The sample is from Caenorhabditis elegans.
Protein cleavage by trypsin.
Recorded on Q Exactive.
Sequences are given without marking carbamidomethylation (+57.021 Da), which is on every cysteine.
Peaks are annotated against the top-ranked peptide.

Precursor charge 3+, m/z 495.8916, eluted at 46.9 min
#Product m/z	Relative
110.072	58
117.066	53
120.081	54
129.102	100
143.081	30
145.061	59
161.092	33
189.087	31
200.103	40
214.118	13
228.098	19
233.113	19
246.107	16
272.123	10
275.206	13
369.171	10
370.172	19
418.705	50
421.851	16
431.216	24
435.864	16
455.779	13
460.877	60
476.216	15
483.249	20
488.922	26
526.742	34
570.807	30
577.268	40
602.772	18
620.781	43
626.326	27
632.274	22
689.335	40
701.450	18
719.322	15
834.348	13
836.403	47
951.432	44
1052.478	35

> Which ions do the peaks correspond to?
ion	m/z
y2 +DV	233.113
y3 +H	370.172
y5 +YR	689.335
y6 +F	836.403
y6^2+	418.705
y7 +D	951.432
y7^2+	476.216
y8 +T	1052.478
y8^2+	526.742
y9^2+ +T	577.268
y10^2+ +S	620.781
b2 +SG	145.061
b3 +T	246.107
b3-H2O	228.098
a2	117.066
internal TS-CO	161.092
internal TS	189.087
immonium H	110.072
immonium F	120.081

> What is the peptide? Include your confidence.
SGTSTTDFYRHDV
Reliability: 99%
Runners-up: nothing close

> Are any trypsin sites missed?
1 (after R10).

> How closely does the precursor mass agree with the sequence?
The error is -0.1 ppm, given a calculated m/z of 495.8917.

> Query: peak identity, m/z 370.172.
m/z 370.172 is labelled y3, which refers to the last 3 residues (HDV), charge 1+.

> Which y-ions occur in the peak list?
y2, y3, y5, y6, y7, y8, y9 and y10.